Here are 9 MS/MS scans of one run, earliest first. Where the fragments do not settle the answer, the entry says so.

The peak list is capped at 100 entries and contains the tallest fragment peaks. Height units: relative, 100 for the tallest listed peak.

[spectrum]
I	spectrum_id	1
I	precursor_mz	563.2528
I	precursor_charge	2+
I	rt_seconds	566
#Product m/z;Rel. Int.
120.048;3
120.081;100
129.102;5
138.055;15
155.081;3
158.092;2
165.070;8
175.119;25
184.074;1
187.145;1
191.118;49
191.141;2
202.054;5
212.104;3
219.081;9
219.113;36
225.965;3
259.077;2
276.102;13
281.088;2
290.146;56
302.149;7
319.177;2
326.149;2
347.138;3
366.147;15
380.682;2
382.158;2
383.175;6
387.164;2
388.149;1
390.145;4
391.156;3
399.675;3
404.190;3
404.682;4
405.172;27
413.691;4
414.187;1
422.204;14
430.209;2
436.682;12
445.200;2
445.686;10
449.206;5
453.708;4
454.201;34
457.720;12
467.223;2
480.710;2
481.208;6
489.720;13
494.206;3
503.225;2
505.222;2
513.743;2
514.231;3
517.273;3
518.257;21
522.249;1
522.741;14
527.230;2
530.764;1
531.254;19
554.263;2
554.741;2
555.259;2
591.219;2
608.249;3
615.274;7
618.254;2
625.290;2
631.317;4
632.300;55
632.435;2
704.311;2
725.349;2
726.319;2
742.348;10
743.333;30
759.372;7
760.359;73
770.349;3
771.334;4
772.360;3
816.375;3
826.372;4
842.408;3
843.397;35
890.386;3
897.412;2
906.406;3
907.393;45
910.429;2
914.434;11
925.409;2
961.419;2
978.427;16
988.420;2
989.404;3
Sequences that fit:
1) FAM(ox)QNLN(deam)DR, 99%
Mods: oxidation on M3 and deamidation on N7; Explained intensity: 80%
Assigned peaks:
  175.12 y1 +R
  290.15 y2 +D
  405.17 y3 +N(deam)
  518.26 y4 +L
  632.30 y5 +N
  760.36 y6 +Q
  380.68 y6^2+
  907.39 y7 +M(ox)
  454.20 y7^2+
  978.43 y8 +A
  489.72 y8^2+
  219.11 b2 +FA
  366.15 b3 +M(ox)
  494.21 b4 +Q
  608.25 b5 +N
  158.09 y1-17
  387.16 y3-18
  388.15 y3-17
  615.27 y5-17
  742.35 y6-18
  743.33 y6-17
  843.40 y7-64
  422.20 y7-64^2+
  445.20 y7-18^2+
  445.69 y7-17^2+
  914.43 y8-64
  457.72 y8-64^2+
  480.71 y8-18^2+
  481.21 y8-17^2+
  302.15 b3-64
  430.21 b4-64
  591.22 b5-17
  704.31 b6-17
  772.36 b7-64
  191.12 a2
  531.25 precursor-64^2+
  554.74 precursor-17^2+
  219.08 int. AM(ox)
  276.10 int. M(ox)Q
  347.14 int. AM(ox)Q
  390.15 int. M(ox)QN
  503.23 int. M(ox)QNL
  120.08 imm. F

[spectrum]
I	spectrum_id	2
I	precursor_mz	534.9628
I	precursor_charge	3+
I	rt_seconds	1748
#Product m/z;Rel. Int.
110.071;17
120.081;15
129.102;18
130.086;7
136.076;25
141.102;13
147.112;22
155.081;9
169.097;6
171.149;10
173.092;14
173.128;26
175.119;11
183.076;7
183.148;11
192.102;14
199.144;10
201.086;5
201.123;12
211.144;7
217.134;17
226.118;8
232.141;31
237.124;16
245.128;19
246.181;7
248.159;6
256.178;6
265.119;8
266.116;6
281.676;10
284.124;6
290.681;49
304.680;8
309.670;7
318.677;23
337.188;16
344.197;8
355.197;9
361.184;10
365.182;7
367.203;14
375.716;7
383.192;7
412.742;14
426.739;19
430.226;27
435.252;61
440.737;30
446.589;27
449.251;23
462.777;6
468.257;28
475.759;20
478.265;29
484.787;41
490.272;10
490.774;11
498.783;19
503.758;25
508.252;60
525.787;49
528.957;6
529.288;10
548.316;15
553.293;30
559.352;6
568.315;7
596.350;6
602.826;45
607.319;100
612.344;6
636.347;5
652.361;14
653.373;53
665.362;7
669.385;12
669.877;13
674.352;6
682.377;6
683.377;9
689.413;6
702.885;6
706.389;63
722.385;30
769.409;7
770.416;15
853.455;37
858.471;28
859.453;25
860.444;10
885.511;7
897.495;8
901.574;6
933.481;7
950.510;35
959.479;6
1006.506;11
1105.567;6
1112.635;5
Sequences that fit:
1) RVPDK(cam)PFVVFEGR, 75%
Assigned peaks:
  175.12 y1 +R
  232.14 y2 +G
  361.18 y3 +E
  508.25 y4 +F
  607.32 y5 +V
  706.39 y6 +V
  853.46 y7 +F
  950.51 y8 +P
  475.76 y8^2+
  568.32 y9^2+ +K(cam)
  674.35 y11^2+ +PD
  256.18 b2 +RV
  468.26 b4 +PD
  653.37 b5 +K(cam)
  375.72 b6^2+ +P
  897.50 b7 +F
  449.25 b7^2+
  498.78 b8^2+ +V
  548.32 b9^2+ +V
  933.48 y8-17
  120.08 b2-17^2+
  226.12 b4-17^2+
  636.35 b5-17
  318.68 b5-17^2+
  367.20 b6-17^2+
  440.74 b7-17^2+
  490.27 b8-17^2+
  528.96 precursor-18^3+
  529.29 precursor-17^3+
  344.20 int. PFV
  490.77 b8-17^2+ iso1

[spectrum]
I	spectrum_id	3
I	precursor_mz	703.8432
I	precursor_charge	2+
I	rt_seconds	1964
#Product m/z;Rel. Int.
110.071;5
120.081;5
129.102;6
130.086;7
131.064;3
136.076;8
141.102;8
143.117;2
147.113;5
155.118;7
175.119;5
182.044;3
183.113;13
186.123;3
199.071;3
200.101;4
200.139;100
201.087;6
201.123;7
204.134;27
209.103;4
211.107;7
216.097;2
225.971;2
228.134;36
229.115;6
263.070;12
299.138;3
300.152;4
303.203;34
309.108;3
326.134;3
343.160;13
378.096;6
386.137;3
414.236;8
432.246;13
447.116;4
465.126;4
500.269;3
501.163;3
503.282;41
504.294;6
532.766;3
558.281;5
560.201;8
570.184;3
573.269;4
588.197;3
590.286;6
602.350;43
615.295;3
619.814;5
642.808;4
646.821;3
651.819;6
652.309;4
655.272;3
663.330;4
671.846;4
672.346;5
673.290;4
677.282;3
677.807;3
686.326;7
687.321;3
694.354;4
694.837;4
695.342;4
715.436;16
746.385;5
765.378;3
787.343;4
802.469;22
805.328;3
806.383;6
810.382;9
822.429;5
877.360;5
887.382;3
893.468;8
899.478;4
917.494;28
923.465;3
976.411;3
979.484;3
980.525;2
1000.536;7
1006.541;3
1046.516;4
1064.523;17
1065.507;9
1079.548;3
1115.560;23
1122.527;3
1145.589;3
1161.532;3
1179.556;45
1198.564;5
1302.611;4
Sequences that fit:
1) NLDM(ox)DSIVAEVK(cam), 25%
2) NLDM(ox)DSIVAE(cam)VK, 15%
Assigned peaks (top candidate):
  204.13 y1 +K(cam)
  303.20 y2 +V
  432.25 y3 +E
  503.28 y4 +A
  602.35 y5 +V
  715.44 y6 +I
  802.47 y7 +S
  917.49 y8 +D
  1064.52 y9 +M(ox)
  532.77 y9^2+
  1179.56 y10 +D
  590.29 y10^2+
  646.82 y11^2+ +L
  228.13 b2 +NL
  343.16 b3 +D
  186.12 y1-18
  414.24 y3-18
  899.48 y8-18
  1000.54 y9-64
  1046.52 y9-18
  1115.56 y10-64
  558.28 y10-64^2+
  211.11 b2-17
  326.13 b3-17
  588.20 b5-17
  887.38 b8-17
  200.14 a2
  671.85 precursor-64^2+
  694.84 precursor-18^2+
  183.11 int. SI-18
  201.09 int. AE
  201.12 int. SI
  263.07 int. DM(ox)
  378.10 int. DM(ox)D
  465.13 int. DM(ox)DS
  672.35 precursor-64^2+ iso1
  695.34 precursor-18^2+ iso1

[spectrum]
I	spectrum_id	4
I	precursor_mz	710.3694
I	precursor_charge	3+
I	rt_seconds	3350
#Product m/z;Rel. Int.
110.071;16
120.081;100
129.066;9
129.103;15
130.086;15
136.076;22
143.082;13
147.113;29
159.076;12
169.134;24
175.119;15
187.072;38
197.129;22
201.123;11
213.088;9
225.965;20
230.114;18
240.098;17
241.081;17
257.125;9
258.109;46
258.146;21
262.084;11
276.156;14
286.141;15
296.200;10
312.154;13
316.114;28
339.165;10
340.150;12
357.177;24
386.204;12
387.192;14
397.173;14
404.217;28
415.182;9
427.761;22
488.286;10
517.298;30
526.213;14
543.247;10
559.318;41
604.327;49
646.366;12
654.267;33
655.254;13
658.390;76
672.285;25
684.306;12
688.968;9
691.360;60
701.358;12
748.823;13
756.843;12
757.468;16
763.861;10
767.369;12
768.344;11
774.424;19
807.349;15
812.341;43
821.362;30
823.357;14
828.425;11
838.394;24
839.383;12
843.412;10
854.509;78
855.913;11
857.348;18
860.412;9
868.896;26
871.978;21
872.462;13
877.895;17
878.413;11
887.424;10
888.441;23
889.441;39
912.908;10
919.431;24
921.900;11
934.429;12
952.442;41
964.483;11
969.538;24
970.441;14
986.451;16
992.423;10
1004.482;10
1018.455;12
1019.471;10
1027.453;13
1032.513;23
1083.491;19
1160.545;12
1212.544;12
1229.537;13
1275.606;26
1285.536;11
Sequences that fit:
1) GDVDPH(cam)QLLQDPVVAEIAR, 55%
2) (cam)-GDVDPHQLLQDPVVAEIAR, 15%
Assigned peaks (top candidate):
  175.12 y1 +R
  488.29 y4 +EIA
  559.32 y5 +A
  658.39 y6 +V
  757.47 y7 +V
  854.51 y8 +P
  427.76 y8^2+
  969.54 y9 +D
  871.98 y15^2+
  919.43 b8
  1032.51 b9 +L
  1275.61 b11 +QD
  110.07 imm. H

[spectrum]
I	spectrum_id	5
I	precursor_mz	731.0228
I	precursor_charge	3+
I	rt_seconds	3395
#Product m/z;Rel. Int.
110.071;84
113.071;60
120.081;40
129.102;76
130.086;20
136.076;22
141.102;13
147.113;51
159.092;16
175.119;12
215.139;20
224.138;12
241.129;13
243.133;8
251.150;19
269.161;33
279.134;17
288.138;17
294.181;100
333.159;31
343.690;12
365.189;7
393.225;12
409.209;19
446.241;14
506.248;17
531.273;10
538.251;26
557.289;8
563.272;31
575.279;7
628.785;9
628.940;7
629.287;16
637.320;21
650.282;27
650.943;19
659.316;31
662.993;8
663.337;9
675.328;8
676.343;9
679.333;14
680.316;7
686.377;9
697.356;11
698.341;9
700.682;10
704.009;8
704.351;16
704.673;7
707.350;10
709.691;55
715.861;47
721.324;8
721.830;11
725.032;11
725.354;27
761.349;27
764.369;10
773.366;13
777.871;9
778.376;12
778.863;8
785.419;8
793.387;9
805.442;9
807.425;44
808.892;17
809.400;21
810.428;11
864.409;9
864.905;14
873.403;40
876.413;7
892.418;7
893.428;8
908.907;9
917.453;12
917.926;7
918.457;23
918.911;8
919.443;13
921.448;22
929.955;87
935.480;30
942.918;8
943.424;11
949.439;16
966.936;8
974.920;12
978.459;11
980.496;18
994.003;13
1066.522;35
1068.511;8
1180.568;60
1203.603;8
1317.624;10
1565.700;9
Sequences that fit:
1) (cam)-M(ox)KLEADLHNMQGLVEDFK, 80%
2) M(ox)K(cam)LEADLHNMQGLVEDFK, 10%
Assigned peaks (top candidate):
  147.11 y1 +K
  294.18 y2 +F
  409.21 y3 +D
  538.25 y4 +E
  637.32 y5 +V
  807.43 y7 +GL
  935.48 y8 +Q
  1066.52 y9 +M
  1180.57 y10 +N
  1317.62 y11 +H
  659.32 y11^2+
  715.86 y12^2+ +L
  773.37 y13^2+ +D
  808.89 y14^2+ +A
  873.40 y15^2+ +E
  929.96 y16^2+ +L
  994.00 y17^2+ +K
  333.16 b2 +(cam)-M(ox)K
  446.24 b3 +L
  575.28 b4 +E
  761.35 b6 +AD
  506.25 b8^2+ +LH
  563.27 b9^2+ +N
  628.79 b10^2+ +M
  721.32 b12^2+ +QG
  777.87 b13^2+ +L
  949.44 b16^2+ +VED
  129.10 y1-18
  130.09 y1-17
  918.46 y8-17
  707.35 y12-17^2+
  764.37 y13-18^2+
  864.41 y15-18^2+
  864.91 y15-17^2+
  921.45 y16-17^2+
  269.16 b2-64
  629.29 b5-17
  697.36 b6-64
  709.69 precursor-64^3+
  725.35 precursor-17^3+
  215.14 int. LE-28
  243.13 int. LE
  251.15 int. LH
  110.07 imm. H
  120.08 imm. F
  721.83 b12^2+ iso1
  778.38 b13^2+ iso1
  809.40 y14^2+ iso1

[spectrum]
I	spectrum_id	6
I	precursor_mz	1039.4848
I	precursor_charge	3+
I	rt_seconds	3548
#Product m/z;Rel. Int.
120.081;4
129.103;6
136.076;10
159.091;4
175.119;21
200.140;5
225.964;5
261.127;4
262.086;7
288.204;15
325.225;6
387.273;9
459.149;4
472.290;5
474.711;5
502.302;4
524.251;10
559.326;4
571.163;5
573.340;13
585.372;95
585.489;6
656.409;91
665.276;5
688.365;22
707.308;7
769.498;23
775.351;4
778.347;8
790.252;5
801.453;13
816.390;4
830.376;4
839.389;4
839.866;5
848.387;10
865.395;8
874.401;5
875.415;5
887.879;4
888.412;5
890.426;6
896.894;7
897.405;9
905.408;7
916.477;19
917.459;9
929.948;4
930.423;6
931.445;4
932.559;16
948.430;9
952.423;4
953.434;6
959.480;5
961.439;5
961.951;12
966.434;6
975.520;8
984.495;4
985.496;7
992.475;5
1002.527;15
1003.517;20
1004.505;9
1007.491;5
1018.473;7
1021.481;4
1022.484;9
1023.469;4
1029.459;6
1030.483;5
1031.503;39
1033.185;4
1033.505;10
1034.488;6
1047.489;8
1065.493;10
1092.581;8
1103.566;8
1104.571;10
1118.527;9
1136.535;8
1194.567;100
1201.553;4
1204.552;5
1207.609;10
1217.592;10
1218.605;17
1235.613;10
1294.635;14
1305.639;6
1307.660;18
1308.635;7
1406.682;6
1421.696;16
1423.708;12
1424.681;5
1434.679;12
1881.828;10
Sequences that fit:
1) KPVFSN(deam)DTITNSENM(ox)NIYDDIDADVLR, 90%
Mods: deamidation on N6 and oxidation on M15; Explained intensity: 45%
Assigned peaks:
  175.12 y1 +R
  288.20 y2 +L
  387.27 y3 +V
  502.30 y4 +D
  573.34 y5 +A
  688.37 y6 +D
  801.45 y7 +I
  916.48 y8 +D
  1031.50 y9 +D
  1194.57 y10 +Y
  1307.66 y11 +I
  1421.70 y12 +N
  325.23 b3 +KPV
  472.29 b4 +F
  559.33 b5 +S
  890.43 b8 +N(deam)DT
  1003.52 b9 +I
  1104.57 b10 +T
  1218.61 b11 +N
  1305.64 b12 +S
  1434.68 b13 +E
  848.39 b15^2+ +NM(ox)
  905.41 b16^2+ +N
  961.95 b17^2+ +I
  897.41 y15-18^2+
  1881.83 y16-17
  985.50 b9-18
  839.39 b15-18^2+
  839.87 b15-17^2+
  896.89 b16-17^2+
  953.43 b17-17^2+
  1034.49 b18-18^2+
  975.52 a9
  1406.68 a13
  262.09 int. NM(ox)
  120.08 imm. F
  136.08 imm. Y

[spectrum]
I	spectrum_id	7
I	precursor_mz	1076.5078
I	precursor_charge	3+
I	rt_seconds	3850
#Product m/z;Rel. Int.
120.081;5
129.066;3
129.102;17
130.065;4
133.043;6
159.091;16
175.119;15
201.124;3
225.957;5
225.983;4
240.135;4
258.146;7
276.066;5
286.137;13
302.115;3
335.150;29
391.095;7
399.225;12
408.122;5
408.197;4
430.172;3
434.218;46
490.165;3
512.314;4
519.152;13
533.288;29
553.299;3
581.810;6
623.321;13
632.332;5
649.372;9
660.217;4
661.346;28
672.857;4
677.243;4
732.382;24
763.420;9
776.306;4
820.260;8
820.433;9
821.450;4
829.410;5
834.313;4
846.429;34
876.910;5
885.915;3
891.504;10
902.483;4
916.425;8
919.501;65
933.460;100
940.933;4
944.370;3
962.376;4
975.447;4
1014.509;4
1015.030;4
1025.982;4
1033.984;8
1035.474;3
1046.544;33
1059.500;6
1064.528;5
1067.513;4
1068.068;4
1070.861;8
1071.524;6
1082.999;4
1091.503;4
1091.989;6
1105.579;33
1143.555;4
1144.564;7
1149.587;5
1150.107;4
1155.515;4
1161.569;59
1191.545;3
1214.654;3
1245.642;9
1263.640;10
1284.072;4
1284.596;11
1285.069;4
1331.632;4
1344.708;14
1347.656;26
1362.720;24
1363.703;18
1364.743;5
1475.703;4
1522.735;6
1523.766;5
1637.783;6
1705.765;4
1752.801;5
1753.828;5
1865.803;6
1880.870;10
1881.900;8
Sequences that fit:
1) VE(cam)LLHNGVWGTVC(cam)DDQWDISNAQVVC(cam)R, 35%
2) (cam)-VELLHNGVWGTVC(cam)DDQWDISNAQVVC(cam)R, 25%
Assigned peaks (top candidate):
  175.12 y1 +R
  335.15 y2 +C(cam)
  434.22 y3 +V
  533.29 y4 +V
  661.35 y5 +Q
  732.38 y6 +A
  846.43 y7 +N
  933.46 y8 +S
  1046.54 y9 +I
  1161.57 y10 +D
  1347.66 y11 +W
  1475.70 y12 +Q
  1705.77 y14 +DD
  1865.80 y15 +C(cam)
  286.14 b2 +VE(cam)
  399.23 b3 +L
  512.31 b4 +L
  649.37 b5 +H
  763.42 b6 +N
  820.43 b7 +G
  919.50 b8 +V
  1105.58 b9 +W
  553.30 b9^2+
  581.81 b10^2+ +G
  1263.64 b11 +T
  632.33 b11^2+
  1362.72 b12 +V
  1522.74 b13 +C(cam)
  1637.78 b14 +D
  1752.80 b15 +D
  876.91 b15^2+
  1880.87 b16 +Q
  940.93 b16^2+
  1033.98 b17^2+ +W
  1091.50 b18^2+ +D
  1191.55 b20^2+ +IS
  1284.07 b22^2+ +NA
  829.41 y7-17
  916.43 y8-17
  1143.56 y10-18
  1144.56 y10-17
  902.48 b8-17
  1245.64 b11-18
  623.32 b11-18^2+
  1344.71 b12-18
  672.86 b12-18^2+
  258.15 a2
  891.50 a8
  201.12 int. TV
  276.07 int. C(cam)D
  302.12 int. WD
  391.10 int. C(cam)DD
  408.20 int. HNGV
  430.17 int. DQW
  490.17 int. VC(cam)DD
  519.15 int. C(cam)DDQ
  133.04 imm. C(cam)
  159.09 imm. W

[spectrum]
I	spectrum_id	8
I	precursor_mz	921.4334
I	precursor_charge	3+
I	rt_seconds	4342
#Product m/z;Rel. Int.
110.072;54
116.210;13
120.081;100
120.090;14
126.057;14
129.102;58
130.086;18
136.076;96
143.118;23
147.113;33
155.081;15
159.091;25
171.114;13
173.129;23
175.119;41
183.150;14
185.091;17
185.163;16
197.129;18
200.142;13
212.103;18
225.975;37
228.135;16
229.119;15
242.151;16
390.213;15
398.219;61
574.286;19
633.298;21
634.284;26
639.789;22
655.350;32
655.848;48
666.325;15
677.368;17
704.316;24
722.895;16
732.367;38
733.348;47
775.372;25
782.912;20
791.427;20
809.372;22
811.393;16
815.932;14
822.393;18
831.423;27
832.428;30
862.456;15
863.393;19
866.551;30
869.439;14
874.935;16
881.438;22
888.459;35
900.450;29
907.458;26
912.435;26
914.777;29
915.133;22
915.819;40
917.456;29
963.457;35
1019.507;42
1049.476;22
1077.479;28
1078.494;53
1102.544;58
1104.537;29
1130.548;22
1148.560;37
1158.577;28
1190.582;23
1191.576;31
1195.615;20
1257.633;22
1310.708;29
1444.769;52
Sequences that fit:
1) GRPTYEALMQMEYLDMVVN(deam)ESQR via the M+1 peak, 80%
2) GRPTYEALMQMEYLDMVVNESQ(deam)R via the M+1 peak, 5%
3) GRPTYEALMQMEYLDMVVNESQR via the M+2 peak, 5%
Assigned peaks (top candidate):
  175.12 y1 +R
  390.21 y3 +SQ
  634.28 y5 +N(deam)E
  733.35 y6 +V
  832.43 y7 +V
  963.46 y8 +M
  1078.49 y9 +D
  1191.58 y10 +L
  775.37 b7
  888.46 b8 +L
  1019.51 b9 +M
  574.29 b10^2+ +Q
  704.32 b12^2+ +ME
  863.39 y14-17^2+
  1130.55 b10-17
  136.08 imm. Y

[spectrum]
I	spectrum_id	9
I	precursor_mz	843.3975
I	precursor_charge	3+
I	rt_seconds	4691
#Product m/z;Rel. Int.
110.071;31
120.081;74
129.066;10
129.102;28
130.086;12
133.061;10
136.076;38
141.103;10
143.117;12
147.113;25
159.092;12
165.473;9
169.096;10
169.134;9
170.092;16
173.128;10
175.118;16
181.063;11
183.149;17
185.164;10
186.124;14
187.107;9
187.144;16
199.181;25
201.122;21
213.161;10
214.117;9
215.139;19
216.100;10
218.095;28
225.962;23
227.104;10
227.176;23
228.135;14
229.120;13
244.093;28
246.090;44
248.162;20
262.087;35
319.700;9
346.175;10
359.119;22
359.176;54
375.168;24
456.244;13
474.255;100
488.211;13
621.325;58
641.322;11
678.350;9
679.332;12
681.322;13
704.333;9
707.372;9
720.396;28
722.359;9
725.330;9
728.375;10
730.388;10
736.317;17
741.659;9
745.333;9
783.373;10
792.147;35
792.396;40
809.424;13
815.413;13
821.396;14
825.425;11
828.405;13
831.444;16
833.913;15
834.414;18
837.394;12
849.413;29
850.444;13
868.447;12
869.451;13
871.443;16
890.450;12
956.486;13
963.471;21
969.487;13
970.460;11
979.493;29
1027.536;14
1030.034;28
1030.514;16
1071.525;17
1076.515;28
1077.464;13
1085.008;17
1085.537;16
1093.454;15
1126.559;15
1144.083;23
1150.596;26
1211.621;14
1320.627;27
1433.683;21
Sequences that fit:
1) NMIPFDQM(ox)TIEDLNEVFPETK via the M+1 peak, 85%
Mods: oxidation on M8; Explained intensity: 33%
Assigned peaks:
  147.11 y1 +K
  248.16 y2 +T
  474.26 y4 +PE
  621.33 y5 +F
  720.40 y6 +V
  963.47 y8 +NE
  1320.63 y11 +EDL
  1085.01 y18^2+
  246.09 b2 +NM
  359.18 b3 +I
  129.10 y1-18
  130.09 y1-17
  456.24 y4-18
  229.12 y4-17^2+
  1076.52 y18-17^2+
  218.10 a2
  837.39 precursor-17^3+
  488.21 int. PFDQ
  120.08 imm. F

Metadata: In terms of species, the sample is from Scophthalmus maximus. Turbot were injected intraperitoneally with PBS, live Edwardsiella piscicida EIB202, or inactivated EIB202 to test how immune stimulation changes the liver lipid droplet proteome. Liver lipid droplets were isolated 48 hours after injection and analysed by label-free quantitative proteomics. Recorded for this sample: material: liver lipid droplets; time: 48 hours post-injection; treatment: PBS injection (control). Digestion protease: trypsin. Instrument = Q Exactive HF; fragmentation = HCD.